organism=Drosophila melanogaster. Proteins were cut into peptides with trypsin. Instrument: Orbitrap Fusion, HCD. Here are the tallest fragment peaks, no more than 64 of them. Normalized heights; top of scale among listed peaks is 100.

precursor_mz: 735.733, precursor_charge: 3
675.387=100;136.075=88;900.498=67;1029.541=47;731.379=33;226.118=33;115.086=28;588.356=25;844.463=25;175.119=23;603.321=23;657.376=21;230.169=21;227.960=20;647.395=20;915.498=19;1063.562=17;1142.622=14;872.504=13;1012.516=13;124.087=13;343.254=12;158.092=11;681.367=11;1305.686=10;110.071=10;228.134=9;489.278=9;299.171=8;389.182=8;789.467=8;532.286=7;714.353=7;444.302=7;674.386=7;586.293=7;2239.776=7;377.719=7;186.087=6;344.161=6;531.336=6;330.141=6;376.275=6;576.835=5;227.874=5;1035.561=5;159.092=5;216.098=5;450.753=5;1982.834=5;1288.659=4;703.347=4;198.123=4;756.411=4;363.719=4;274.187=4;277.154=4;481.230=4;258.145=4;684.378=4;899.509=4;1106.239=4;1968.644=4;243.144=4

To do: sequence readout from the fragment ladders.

The 3+ precursor at m/z 735.733 corresponds to a neutral mass of 2204.177 Da.

y-ion ladder, read starting at the C-terminus, from H2O plus a proton (19.018):
y1 175.119: +156.101 = R
y2 274.187: +99.068 = V
y4 489.278: +215.091 = possibly N + T, or Q + S
y5 603.321: +114.043 = N
y6 731.379: +128.058 = Q
y7 844.463: +113.084 = L/I
y8 915.498: +71.035 = A
y9 1029.541: +114.043 = N
y10 1142.622: +113.081 = L/I
y11 1305.686: +163.064 = Y
From the end of the y ladder to the whole peptide (MH+): 899.50 = a gap of unknown composition

b series read N-terminus first; origin at a proton (1.007):
b1 343.254: +342.247 = L/I with the terminal +229.16
b2 444.302: +101.048 = T
b3 531.336: +87.034 = S
b4 588.356: +57.020 = G
b5 675.387: +87.031 = S
b7 900.498: +225.111 = possibly P + Q
b8 1063.562: +163.064 = Y

Reading, N- to C-terminus: (tmt)-LTSGS(225.111 Da)YLNALQN(215.091 Da)VR (unresolved stretches are given as masses). Any L could be I.

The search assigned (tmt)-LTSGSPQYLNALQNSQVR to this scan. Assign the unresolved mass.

- PQ: calculated 225.111, observed 225.111
- SQ: calculated 215.091, observed 215.091
Whole peptide: calculated 2204.175 Da, measured 2204.177.

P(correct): 99%
Labelled peaks: 136.075 is imm. Y | 158.092 is y1-NH3 | 175.119 is y1 | 186.087 is internal-NA | 198.123 is internal-PQ-CO | 216.098 is internal-SQ | 226.118 is internal-PQ | 228.134 is internal-LN | 230.169 is intact tag | 274.187 is y2 | 277.154 is internal-YL | 299.171 is internal-LNA | 330.141 is internal-QNS | 343.254 is b1 | 389.182 is internal-PQY | 444.302 is b2 | 489.278 is y4 | 531.336 is b3 | 586.293 is y5-NH3 | 588.356 is b4 | 603.321 is y5 | 647.395 is a5 | 657.376 is b5-H2O | 675.387 is b5 | 714.353 is y6-NH3 | 731.379 is y6 | 844.463 is y7 | 872.504 is a7 | 900.498 is b7 | 915.498 is y8 | 1012.516 is y9-NH3 | 1029.541 is y9 | 1035.561 is a8 | 1063.562 is b8 | 1142.622 is y10 | 1288.659 is y11-NH3 | 1305.686 is y11